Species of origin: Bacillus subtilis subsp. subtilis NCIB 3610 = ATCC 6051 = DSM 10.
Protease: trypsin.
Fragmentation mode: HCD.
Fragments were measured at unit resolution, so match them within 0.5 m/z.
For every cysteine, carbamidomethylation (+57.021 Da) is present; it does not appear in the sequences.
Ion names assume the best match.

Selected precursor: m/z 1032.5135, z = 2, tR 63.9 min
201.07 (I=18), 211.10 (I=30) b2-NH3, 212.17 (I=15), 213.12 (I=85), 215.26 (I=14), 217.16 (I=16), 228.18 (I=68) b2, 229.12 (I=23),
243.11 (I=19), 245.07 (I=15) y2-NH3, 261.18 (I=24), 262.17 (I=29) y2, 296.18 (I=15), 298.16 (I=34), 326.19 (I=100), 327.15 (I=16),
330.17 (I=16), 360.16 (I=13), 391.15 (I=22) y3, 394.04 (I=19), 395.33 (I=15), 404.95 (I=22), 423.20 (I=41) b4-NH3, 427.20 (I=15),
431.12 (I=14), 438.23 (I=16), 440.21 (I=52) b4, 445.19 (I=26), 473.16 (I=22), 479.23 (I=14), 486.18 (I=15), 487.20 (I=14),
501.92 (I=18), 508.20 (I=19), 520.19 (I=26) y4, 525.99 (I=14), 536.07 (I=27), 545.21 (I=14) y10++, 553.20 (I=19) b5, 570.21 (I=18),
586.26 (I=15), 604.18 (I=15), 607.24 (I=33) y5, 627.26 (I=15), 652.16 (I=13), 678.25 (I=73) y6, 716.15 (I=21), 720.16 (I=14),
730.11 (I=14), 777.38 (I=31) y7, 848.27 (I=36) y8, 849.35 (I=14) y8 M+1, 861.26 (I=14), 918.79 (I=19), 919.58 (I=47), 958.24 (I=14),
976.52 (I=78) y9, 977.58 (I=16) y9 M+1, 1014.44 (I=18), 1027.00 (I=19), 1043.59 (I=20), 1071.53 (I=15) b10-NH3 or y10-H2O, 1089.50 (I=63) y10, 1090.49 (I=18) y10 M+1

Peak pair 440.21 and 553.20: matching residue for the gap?
Difference 112.99, in line with leucine or isoleucine (L/I) (residue mass 113.08).

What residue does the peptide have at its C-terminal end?
It is arginine (R).

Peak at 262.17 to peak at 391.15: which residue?
A residue mass of 129.04, that of glutamate (E), matches the observed gap of 128.98.

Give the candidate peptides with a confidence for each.
INPDIFGSMIQAVASEESR
Match probability: 99%

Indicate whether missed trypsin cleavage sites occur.
It has none.

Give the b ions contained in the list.
b2, b4 and b5.

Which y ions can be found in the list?
y2, y3, y4, y5, y6, y7, y8, y9 and y10.

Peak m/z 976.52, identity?
m/z 976.52 = y9; the last 9 residues (QAVASEESR), charge 1+.